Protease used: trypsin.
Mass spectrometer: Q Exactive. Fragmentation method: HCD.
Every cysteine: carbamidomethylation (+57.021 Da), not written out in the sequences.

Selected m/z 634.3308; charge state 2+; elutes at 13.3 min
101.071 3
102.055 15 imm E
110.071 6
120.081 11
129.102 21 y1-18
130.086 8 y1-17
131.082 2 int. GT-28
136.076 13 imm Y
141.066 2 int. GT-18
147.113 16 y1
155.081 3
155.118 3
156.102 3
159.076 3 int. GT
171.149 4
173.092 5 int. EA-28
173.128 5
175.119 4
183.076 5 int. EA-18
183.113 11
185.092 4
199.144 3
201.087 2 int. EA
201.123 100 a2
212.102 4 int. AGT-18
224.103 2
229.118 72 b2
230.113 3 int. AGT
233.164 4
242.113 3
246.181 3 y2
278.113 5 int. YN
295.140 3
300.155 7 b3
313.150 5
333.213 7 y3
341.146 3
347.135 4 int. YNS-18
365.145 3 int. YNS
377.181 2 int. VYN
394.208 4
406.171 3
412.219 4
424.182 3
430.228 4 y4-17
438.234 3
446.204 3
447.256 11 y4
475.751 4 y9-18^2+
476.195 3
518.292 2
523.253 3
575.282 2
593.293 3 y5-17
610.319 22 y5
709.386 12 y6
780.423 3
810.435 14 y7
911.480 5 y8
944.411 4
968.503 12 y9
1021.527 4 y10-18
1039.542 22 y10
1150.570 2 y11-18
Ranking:
#1 VEAGTTVYNSVK (prob. 99%)
Chemical formula: C55H90N14O20 | Theoretical neutral mass: 1266.6456 Da | Error: +1.2 ppm | Residues whose order the peaks leave open: V1-E2